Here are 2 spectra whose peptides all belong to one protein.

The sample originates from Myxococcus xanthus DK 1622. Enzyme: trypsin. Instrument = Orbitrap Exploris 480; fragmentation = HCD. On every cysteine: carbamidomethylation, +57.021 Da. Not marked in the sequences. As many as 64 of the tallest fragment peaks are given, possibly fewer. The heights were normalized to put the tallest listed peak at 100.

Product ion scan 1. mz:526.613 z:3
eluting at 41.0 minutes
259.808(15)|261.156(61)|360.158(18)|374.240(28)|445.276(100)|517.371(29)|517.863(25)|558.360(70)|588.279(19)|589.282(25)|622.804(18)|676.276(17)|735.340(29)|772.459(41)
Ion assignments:
- y2, 261.156
- y3, 374.240
- y4, 445.276
- y5, 558.360
- y7, 772.459
- b3, 360.158
- b5, 588.279
- b6, 735.340
Top hit: IDMLDFADVIAINK
Estimated probability: 99%
Could also be: none

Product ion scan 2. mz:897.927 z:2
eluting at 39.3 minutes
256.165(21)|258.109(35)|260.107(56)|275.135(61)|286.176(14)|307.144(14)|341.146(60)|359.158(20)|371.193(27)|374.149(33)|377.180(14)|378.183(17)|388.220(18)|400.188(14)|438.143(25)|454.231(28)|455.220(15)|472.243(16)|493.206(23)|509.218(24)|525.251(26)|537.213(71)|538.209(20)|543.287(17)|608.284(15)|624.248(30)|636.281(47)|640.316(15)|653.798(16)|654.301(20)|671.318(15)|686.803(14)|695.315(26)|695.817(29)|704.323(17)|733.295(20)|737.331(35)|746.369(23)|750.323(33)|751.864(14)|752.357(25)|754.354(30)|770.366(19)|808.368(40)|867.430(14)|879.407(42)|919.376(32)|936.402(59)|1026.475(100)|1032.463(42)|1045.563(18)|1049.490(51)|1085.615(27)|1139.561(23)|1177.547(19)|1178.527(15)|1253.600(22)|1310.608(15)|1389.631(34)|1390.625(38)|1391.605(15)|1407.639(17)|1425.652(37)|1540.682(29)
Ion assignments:
- y2, 307.144
- y3, 378.183
- y4, 493.206
- y5, 624.248
- y6, 737.331
- y7, 808.368
- y8, 879.407
- y9, 1026.475
- y10, 1139.561
- y11, 1253.600
- b3, 256.165
- b4, 371.193
- y13-NH3, 1407.639
- y13-NH3++, 704.323
- b8-NH3, 752.357
Top hit: AALDNGNIFAALMDACK
Estimated probability: 99%
Could also be: none

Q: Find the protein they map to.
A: Fused isobutyryl-CoA mutase (icmF, Q1DA41).

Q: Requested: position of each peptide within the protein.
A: IDMLDFADVIAINK (338-351), AALDNGNIFAALMDACK (1117-1133).

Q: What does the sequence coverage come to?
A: Of 1155 residues, they cover 31 (3%).